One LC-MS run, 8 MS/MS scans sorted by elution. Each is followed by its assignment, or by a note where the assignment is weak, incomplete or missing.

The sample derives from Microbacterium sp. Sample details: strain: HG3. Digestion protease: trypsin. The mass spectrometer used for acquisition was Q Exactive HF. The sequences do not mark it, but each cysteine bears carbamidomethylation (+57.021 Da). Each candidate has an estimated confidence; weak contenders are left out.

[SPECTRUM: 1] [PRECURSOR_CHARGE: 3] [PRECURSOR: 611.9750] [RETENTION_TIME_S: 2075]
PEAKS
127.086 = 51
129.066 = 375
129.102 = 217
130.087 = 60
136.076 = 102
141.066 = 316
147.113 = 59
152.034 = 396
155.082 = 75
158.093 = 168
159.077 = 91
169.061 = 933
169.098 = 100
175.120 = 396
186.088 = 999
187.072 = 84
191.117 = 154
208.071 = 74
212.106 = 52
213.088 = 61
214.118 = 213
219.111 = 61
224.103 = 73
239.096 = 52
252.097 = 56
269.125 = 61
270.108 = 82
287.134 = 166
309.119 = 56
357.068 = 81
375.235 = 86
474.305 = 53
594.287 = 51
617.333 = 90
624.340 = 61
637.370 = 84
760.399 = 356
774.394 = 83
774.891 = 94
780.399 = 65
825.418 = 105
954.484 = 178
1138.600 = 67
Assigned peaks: 175.120 [y1] | 375.235 [y3] | 474.305 [y4] | 637.370 [y5] | 624.340 [y10^2] | 774.394 [y13^2] | 186.088 [b2] | 287.134 [b3] | 169.061 [b2-NH3] | 269.125 [b3-H2O] | 270.108 [b3-NH3] | 158.093 [a2] | 141.066 [TG-H2O internal] | 159.077 [TG internal] | 136.076 [Y immonium] | 774.891 [y13^2 isotope]
Best match: GQTGQDEPVREYVLSR 0.90
PTMs: none | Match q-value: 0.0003

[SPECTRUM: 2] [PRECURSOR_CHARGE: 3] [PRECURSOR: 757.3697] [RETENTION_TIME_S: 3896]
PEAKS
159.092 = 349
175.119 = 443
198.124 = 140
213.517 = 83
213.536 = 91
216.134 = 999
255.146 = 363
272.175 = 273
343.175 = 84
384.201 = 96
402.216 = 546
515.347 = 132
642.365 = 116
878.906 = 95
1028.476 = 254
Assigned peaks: 175.119 [y1] | 515.347 [y4] | 216.134 [b2] | 402.216 [b3] | 198.124 [b2-H2O] | 384.201 [b3-H2O] | 159.092 [W immonium]
Best match: SKWIGSDEFWESSTDALRR 0.60

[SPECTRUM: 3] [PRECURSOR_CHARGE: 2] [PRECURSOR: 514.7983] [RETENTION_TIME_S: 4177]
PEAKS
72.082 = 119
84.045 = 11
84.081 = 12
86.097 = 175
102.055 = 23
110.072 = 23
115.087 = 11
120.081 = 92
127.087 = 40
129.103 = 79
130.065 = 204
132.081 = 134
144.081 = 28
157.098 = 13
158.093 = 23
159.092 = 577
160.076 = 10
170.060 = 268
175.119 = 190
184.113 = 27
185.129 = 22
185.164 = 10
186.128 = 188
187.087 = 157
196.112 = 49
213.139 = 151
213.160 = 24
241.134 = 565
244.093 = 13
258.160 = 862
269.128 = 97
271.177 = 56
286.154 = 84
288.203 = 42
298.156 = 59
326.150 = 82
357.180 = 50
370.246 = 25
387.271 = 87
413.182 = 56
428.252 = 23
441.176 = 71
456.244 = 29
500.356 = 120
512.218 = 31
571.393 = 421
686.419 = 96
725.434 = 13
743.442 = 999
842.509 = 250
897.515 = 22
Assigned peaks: 175.119 [y1] | 288.203 [y2] | 387.271 [y3] | 500.356 [y4] | 571.393 [y5] | 686.419 [y6] | 743.442 [y7] | 842.509 [y8] | 286.154 [b2] | 158.093 [y1-NH3] | 271.177 [y2-NH3] | 370.246 [y3-NH3] | 725.434 [y7-H2O] | 258.160 [a2] | 129.103 [VG-CO internal] | 157.098 [VG internal] | 185.129 [AL internal] | 185.164 [LV-CO internal] | 213.160 [LV internal] | 244.093 [GDA internal] | 357.180 [GDAL internal] | 72.082 [V immonium] | 86.097 [L/I immonium] | 159.092 [W immonium]
Best match: WVGDALVLR 0.99
PTMs: none | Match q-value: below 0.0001

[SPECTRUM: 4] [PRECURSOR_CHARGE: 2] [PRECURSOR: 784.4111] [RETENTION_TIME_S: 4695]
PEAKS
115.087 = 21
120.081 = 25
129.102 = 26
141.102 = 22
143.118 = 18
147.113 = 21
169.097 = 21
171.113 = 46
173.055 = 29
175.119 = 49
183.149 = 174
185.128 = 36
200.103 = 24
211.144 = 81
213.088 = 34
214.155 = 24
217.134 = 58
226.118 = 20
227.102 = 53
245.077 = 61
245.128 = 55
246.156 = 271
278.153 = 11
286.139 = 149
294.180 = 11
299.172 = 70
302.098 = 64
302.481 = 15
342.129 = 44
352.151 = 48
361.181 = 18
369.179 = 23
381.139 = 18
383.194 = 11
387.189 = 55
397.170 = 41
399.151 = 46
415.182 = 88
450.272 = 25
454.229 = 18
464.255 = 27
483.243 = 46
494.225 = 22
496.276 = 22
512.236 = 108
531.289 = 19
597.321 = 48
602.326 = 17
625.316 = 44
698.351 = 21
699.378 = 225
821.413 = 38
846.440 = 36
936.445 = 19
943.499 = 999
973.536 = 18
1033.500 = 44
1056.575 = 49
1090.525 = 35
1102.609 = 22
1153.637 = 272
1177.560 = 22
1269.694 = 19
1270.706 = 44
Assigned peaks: 175.119 [y1] | 246.156 [y2] | 361.181 [y3] | 531.289 [y5] | 602.326 [y6] | 699.378 [y7] | 846.440 [y8] | 943.499 [y9] | 1056.575 [y10] | 1153.637 [y11] | 171.113 [b2] | 286.139 [b3] | 415.182 [b4] | 512.236 [b5] | 625.316 [b6] | 397.170 [b4-H2O] | 494.225 [b5-H2O] | 143.118 [a2] | 387.189 [a4] | 597.321 [a6] | 141.102 [PA-CO internal] | 169.097 [PA internal] | 173.055 [GD internal] | 183.149 [PI-CO internal] | 211.144 [PI internal] | 217.134 [PF-CO internal] | 226.118 [PAG internal] | 227.102 [EP internal] | 245.077 [DE internal] | 245.128 [PF internal] | 302.098 [GDE internal] | 342.129 [DEP internal] | 399.151 [GDEP internal] | 454.229 [PAGID internal] | 120.081 [F immonium]
Best match: IGDEPIPFPAGIDAR 0.99
PTMs: none | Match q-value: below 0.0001

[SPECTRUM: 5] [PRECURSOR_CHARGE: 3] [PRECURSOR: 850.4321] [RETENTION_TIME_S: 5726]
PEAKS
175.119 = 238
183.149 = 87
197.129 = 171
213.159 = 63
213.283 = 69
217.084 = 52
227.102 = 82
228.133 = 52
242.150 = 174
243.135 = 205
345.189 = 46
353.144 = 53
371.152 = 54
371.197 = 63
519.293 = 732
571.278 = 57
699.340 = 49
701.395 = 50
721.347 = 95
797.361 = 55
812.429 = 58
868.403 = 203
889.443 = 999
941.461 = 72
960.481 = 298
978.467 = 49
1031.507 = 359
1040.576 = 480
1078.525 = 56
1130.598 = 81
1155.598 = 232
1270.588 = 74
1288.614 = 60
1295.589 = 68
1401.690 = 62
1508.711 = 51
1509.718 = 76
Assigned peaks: 519.293 [y5] | 721.347 [y7] | 889.443 [y9] | 960.481 [y10] | 1031.507 [y11] | 1130.598 [y12] | 242.150 [b3] | 371.197 [b4] | 571.278 [b6] | 699.340 [b8] | 812.429 [b9] | 941.461 [b10] | 1288.614 [b13-H2O] | 1401.690 [b14-H2O] | 213.159 [IV internal] | 243.135 [LE internal]
Best match: GALEEAGALEYTTIVAAPASDPAGFK 0.90
PTMs: none | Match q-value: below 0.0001 | Source protein: F0F1 ATP synthase subunit alpha (atpA, A0ACD4B1R8)
Further peaks fit a co-eluting peptide: TDRYFNAPLSEVDPEIAQVLDR (3+), giving 175.119 [y1] | 217.084 [b2] | 701.395 [y6] | 797.361 [b6] | 868.403 [b7] | 1040.576 [y9] | 1155.598 [y10] | 1508.711 [b13]

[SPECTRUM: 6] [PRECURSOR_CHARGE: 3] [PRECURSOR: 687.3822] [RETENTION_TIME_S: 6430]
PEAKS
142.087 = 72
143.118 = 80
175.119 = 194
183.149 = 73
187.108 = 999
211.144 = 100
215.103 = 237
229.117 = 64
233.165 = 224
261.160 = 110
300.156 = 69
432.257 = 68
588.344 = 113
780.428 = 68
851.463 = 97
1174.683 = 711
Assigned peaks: 780.428 [y7] | 851.463 [y8] | 1174.683 [y11] | 215.103 [b2] | 588.344 [y5-H2O] | 187.108 [a2] | 183.149 [IP-CO internal] | 211.144 [IP internal] | 229.117 [VE internal] | 300.156 [VEA internal]
Best match: DVTGTVEAIPLIASSIMSKK 0.60

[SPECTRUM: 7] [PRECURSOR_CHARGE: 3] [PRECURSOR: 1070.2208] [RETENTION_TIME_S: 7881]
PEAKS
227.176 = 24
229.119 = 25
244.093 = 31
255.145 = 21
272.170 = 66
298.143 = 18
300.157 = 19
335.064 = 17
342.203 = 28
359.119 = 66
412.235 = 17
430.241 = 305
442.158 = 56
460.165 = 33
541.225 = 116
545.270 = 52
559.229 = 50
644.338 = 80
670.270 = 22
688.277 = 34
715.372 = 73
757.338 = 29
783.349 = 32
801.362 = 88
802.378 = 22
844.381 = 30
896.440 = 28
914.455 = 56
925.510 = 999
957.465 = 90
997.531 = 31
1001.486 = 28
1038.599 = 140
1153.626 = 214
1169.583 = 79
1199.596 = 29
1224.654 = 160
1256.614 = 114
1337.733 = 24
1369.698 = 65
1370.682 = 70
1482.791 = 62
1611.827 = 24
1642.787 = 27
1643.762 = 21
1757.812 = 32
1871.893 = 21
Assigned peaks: 272.170 [y2] | 430.241 [y4] | 545.270 [y5] | 644.338 [y6] | 715.372 [y7] | 925.510 [y9] | 1038.599 [y10] | 1153.626 [y11] | 1224.654 [y12] | 1337.733 [y13] | 1482.791 [y28^2] | 244.093 [b3] | 359.119 [b4] | 460.165 [b5] | 559.229 [b6] | 688.277 [b7] | 801.362 [b8] | 914.455 [b9] | 1001.486 [b10] | 1642.787 [b16] | 1757.812 [b17] | 255.145 [y2-NH3] | 412.235 [y4-H2O] | 442.158 [b5-H2O] | 541.225 [b6-H2O] | 670.270 [b7-H2O] | 783.349 [b8-H2O] | 896.440 [b9-H2O] | 227.176 [LL internal] | 229.119 [VE internal] | 300.157 [LAD internal] | 342.203 [VEL internal]
Best match: DGADTVELLSGDVRDVDLLADIPLAVDGTPR isolated at M+1 0.90
PTMs: none

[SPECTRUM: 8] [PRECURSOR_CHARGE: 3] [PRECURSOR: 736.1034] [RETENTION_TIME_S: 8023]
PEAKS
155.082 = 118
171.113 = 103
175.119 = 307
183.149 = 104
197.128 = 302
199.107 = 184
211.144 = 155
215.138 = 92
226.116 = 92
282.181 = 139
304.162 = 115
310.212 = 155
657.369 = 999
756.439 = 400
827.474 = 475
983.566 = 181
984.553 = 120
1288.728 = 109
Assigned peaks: 175.119 [y1] | 657.369 [y6] | 756.439 [y7] | 827.474 [y8] | 983.566 [y10] | 215.138 [b2] | 197.128 [b2-H2O] | 310.212 [b3-H2O] | 171.113 [VA internal] | 183.149 [LP-CO internal] | 211.144 [LP internal] | 282.181 [PLA internal]
Best match: ITLPLAPLVASFGVAVPQLSGR 0.90
PTMs: none | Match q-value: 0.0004